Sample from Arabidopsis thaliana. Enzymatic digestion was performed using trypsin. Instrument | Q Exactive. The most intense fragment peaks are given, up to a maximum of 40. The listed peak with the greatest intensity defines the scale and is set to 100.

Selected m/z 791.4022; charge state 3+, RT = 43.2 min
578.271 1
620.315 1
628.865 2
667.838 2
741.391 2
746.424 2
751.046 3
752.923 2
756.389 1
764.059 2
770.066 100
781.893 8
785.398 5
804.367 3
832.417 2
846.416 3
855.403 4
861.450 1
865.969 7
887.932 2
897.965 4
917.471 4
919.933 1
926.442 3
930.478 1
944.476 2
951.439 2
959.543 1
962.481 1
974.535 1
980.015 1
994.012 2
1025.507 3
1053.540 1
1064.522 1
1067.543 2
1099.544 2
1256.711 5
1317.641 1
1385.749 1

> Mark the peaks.
y14²⁺ 897.965; b4 578.271; b6 +PE 804.367; b7 +F 951.439; b8 +L 1064.522; b10²⁺ +NR 667.838; b12²⁺ +LD 781.893; b13²⁺ +E 846.416; b14²⁺ +M(+15.99) 919.933; b17²⁺ +IVF 1099.544; y6-CH4SO 746.424; y7-CH4SO 861.450; y8-CH4SO 974.535; y14-CH4SO²⁺ 865.969; b10-NH3 1317.641; parent-CH4SO³⁺ 770.066; parent-H2O³⁺ 785.398

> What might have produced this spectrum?
(-17.03)-QYFRPEFLNRLDEM(+15.99)IVFR
Match confidence: 0.99

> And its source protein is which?
Chaperone protein ClpC1, chloroplastic (CLPC1, Q9FI56), residues 798 to 815 (other genes whose proteins hold it: 5).

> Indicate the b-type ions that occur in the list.
b4, b6, b7, b8, b10, b12, b13, b14 and b17.

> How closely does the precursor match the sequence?
theoretical_mz=791.4001; error=+2.7 ppm.

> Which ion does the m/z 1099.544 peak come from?
The peak at m/z 1099.544 is b17²⁺: the first 17 residues (QYFRPEFLNRLDEMIVF), charge 2+.